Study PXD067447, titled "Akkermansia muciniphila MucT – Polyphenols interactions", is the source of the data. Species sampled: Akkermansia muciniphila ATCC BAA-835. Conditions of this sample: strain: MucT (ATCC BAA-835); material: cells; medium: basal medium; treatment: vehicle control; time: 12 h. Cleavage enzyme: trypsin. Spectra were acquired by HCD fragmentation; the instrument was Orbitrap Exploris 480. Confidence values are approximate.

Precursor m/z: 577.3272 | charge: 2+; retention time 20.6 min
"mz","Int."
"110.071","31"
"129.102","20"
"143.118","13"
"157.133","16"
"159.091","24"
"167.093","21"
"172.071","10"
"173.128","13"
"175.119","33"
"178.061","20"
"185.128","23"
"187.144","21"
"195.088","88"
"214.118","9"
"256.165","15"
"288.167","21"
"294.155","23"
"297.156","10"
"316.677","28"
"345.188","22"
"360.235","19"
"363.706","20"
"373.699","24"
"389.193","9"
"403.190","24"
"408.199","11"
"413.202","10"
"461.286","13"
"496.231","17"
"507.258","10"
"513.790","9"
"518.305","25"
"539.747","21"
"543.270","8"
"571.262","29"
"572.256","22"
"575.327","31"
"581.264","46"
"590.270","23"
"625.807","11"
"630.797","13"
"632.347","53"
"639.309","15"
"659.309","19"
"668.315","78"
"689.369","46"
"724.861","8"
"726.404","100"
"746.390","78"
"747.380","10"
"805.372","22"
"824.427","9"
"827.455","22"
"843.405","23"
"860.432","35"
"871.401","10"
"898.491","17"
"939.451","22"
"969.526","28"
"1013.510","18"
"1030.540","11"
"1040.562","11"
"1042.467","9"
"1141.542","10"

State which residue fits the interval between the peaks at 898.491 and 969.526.
Gap 71.035: alanine (A), residue mass 71.037.

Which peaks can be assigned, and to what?
175.119 (y1 +R); 726.404 (y6); 363.706 (y6^2); 827.455 (y7 +T); 898.491 (y8 +A); 969.526 (y9 +A); 1040.562 (y10 +A); 185.128 (b2 +IA); 256.165 (b3 +A); 157.133 (a2); 214.118 (int(AAA)); 110.071 (imm(H))

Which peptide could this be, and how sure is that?
IAAATPGIFHR
ID confidence: 0.99
Probable co-eluting peptide: GHVNYPHWSTVGLNGGGGGTGKR [z=4] - 195.088 (b2); 294.155 (b3); 360.235 (y3); 408.199 (b4); 461.286 (y4); 518.305 (y5); 571.262 (b5); 575.327 (y6); 632.347 (y7); 668.315 (b6); 689.369 (y8); 746.390 (y9); 805.372 (b7); 860.432 (y10); 1030.540 (y12)